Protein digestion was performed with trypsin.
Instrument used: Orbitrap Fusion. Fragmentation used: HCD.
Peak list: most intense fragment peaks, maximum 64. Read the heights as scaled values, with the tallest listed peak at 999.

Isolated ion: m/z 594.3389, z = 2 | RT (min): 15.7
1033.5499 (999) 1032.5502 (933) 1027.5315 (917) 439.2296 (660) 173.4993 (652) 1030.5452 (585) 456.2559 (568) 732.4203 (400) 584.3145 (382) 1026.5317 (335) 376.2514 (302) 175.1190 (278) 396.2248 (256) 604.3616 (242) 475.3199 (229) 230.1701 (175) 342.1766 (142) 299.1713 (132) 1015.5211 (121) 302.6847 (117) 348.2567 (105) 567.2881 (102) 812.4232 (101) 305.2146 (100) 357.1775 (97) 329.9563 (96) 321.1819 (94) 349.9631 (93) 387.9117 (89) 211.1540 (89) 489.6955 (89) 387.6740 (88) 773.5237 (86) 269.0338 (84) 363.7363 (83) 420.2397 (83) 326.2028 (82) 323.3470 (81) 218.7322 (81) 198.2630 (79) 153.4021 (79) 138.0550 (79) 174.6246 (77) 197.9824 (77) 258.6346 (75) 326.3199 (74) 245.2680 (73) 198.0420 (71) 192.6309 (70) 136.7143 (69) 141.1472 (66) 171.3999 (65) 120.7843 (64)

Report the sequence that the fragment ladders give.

At charge 2+, a precursor m/z of 594.3389 gives a neutral mass of 1186.663 Da.

For the y series, read from the C-terminus and start from water plus a proton (19.018):
y1 175.1190: +156.1012 = R
y(n) 456.2559: +281.1369 = a gap, left open
y(n) 584.3145: +128.0586 = Q
y(n) 812.4232: +228.1087 = possibly D + L/I, or E + V, or M + P
What is left from the last y ion to MH+: 375.25 = A with the terminal +304.21

b-ion ladder, read starting at the N-terminus, from a single proton (1.007):
b1 376.2514: +375.2441 = A with the terminal +304.21
b2 475.3199: +99.0685 = V
b3 604.3616: +129.0417 = E
b4 732.4203: +128.0587 = Q

Partial sequence: (tmtpro)-AVEQ(281.1369 Da)R.

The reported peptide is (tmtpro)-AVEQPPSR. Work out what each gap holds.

The gap of 281.1369 is PPS, calculated 281.138.
Its calculated mass is 1186.663 Da, and the precursor gives 1186.663.

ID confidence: firm
Peak labels: 175.1190 y1, 305.2146 intact tag, 342.1766 y3-NH3, 348.2567 a1, 357.1775 internal VEQ, 376.2514 b1, 439.2296 y4-NH3, 456.2559 y4, 475.3199 b2, 567.2881 y5-NH3, 584.3145 y5, 604.3616 b3, 732.4203 b4, 812.4232 y7